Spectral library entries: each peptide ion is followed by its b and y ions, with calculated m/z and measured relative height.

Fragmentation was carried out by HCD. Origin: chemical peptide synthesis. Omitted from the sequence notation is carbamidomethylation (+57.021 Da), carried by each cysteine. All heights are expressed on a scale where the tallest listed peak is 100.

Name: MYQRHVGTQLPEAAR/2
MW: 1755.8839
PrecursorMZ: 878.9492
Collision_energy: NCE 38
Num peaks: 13
175.119 92 y1
317.193 50 y3
543.289 49 y5
551.267 43 b9^2
579.271 40 b4
656.373 21 y6
667.868 17 y12^2
815.398 35 b6
942.500 100 y9
1041.569 46 y10
1178.628 66 y11
1214.610 21 b10
1440.705 20 b12

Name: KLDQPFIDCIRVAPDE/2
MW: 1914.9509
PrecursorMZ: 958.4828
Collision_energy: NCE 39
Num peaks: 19
148.060 5 y1
242.186 34 b2
263.087 17 y2
357.213 49 b3
360.140 63 y3
431.177 15 y4
485.272 16 b4
686.347 21 y6
693.864 3 b11^2
716.350 2 y12^2
729.393 8 b6
799.431 14 y7
842.477 4 b7
957.504 6 b8
959.461 100 y8
1074.488 53 y9
1187.573 42 y10
1334.641 25 y11
1431.694 67 y12

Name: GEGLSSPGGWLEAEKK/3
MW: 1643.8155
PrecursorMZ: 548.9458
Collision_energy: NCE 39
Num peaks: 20
147.113 31 y1
187.071 81 b2
244.093 50 b3
275.208 42 y2
404.250 10 y3
452.250 2 y7^2
475.287 34 y4
480.761 3 y8^2
509.272 8 y9^2
557.798 100 y10^2
601.314 10 y11^2
604.330 41 y5
644.830 5 y12^2
717.414 41 y6
903.493 14 y7
960.515 24 y8
1017.536 53 y9
1114.589 48 y10
1201.621 3 y11
1288.653 6 y12

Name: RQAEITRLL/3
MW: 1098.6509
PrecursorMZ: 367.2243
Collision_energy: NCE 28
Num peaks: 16
132.102 4 y1
178.606 1 b3^2
243.127 1 b4^2
245.186 2 y2
251.671 1 y4^2
285.167 29 b2
308.213 1 y5^2
356.204 46 b3
401.287 11 y3
428.243 5 b7^2
484.785 1 b8^2
485.247 71 b4
502.335 100 y4
598.331 3 b5
615.419 45 y5
744.461 4 y6

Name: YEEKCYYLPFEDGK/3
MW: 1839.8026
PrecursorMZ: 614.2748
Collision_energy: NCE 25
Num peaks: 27
147.113 1 y1
204.134 6 y2
293.113 6 b2
298.140 1 y5^2
319.161 3 y3
346.666 42 y6^2
355.644 1 b5^2
403.208 4 y7^2
422.156 2 b3
437.176 3 b6^2
448.204 4 y4
518.708 10 b7^2
550.251 1 b4
575.250 2 b8^2
595.272 8 y5
623.776 1 b9^2
692.325 100 y6
710.281 2 b5
710.334 1 y11^2
774.856 3 y12^2
805.409 9 y7
839.377 2 y13^2
873.345 12 b6
968.472 1 y8
1036.408 21 b7
1149.492 6 b8
1291.566 1 y10

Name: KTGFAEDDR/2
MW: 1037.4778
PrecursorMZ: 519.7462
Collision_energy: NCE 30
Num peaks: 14
175.119 27 y1
230.150 10 b2
290.146 59 y2
405.173 5 y3
405.175 5 y7^2
434.240 2 b4
505.277 2 b5
534.215 6 y4
605.253 19 y5
749.346 20 b7
752.321 9 y6
809.342 79 y7
864.373 7 b8
910.390 100 y8

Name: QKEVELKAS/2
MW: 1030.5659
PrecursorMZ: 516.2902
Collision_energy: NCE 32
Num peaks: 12
106.050 39 y1
177.087 72 y2
257.161 8 b2
305.182 100 y3
386.203 25 b3
418.266 74 y4
452.261 39 y8^2
463.769 13 b8^2
547.309 60 y5
646.377 57 y6
727.398 34 b6
775.420 86 y7

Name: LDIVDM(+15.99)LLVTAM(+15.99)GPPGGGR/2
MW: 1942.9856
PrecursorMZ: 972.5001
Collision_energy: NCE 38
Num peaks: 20
175.119 26 y1
229.118 70 b2
232.140 8 y2
289.162 12 y3
342.202 66 b3
346.183 14 y4
441.271 10 b4
443.236 31 y5
540.289 72 y6
556.298 18 b5
597.310 100 y7
703.333 37 b6
744.346 30 y8
815.383 32 y9
816.417 32 b7
916.431 83 y10
929.501 4 b8
1015.499 58 y11
1128.583 48 y12
1241.667 14 y13